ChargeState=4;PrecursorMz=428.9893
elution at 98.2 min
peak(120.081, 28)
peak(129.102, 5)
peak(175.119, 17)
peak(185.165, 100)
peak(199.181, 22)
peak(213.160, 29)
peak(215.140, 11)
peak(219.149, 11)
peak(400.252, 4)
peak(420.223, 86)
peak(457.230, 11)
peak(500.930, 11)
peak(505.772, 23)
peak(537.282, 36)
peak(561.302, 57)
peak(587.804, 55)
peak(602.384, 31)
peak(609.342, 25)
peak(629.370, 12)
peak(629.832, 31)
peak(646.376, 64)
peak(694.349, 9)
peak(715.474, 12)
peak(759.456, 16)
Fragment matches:
175.119	y(1)
561.302	y(9)++
629.832	y(10)++
420.223	y(10)+++
694.349	y(11)++
500.930	y(12)+++
213.160	b(2)
185.165	a(2)
Rank 1: IVLEHGAHPWELRR - very likely
Explained intensity: 48%; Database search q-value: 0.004

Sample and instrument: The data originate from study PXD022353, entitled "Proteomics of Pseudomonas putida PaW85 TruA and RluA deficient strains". Species: Pseudomonas putida KT2440. Proteolysis was carried out with trypsin. Data were collected on LTQ Orbitrap XL.